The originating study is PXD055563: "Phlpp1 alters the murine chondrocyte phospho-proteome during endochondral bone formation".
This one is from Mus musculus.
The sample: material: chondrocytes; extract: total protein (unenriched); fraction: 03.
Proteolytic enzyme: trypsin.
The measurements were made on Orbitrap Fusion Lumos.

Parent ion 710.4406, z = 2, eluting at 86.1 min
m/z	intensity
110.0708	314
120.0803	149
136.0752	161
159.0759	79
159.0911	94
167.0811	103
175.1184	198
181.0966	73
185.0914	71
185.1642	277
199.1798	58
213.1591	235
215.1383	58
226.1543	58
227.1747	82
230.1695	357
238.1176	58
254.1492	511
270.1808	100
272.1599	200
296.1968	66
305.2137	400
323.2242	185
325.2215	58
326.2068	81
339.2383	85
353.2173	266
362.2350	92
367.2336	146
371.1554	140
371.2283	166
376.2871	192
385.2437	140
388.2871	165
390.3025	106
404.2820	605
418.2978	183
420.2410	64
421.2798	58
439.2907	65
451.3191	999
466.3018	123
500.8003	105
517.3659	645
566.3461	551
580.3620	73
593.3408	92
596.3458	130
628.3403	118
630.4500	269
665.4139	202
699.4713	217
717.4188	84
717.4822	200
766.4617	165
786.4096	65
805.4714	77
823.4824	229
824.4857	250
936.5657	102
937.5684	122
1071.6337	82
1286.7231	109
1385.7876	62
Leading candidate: VIGTLLGTVDK[+304.2071]
Match confidence: 99%
Precursor mass error: -0.2 ppm
Matched intensity: 41%
Bond coverage: 9 of 10
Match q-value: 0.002
Protein: Eukaryotic translation initiation factor 3 subunit F (Eif3f, Q9DCH4)
Protein positions: 120-130
Species: Mus musculus
Neutral mass: 1418.867 Da
Fragment matches: a2 (185.1642), b2 (213.1591), IGT-H2O internal (254.1492), b3 (270.1808), IGT internal (272.1599), tag ion (305.2137), b4-H2O (353.2173), b4 (371.2283), IGTL internal (385.2437), y1 (451.3191), b5-H2O (466.3018), y2 (566.3461), y3 (665.4139), y4 (766.4617), y5-H2O (805.4714), y5 (823.4824), y6 (936.5657)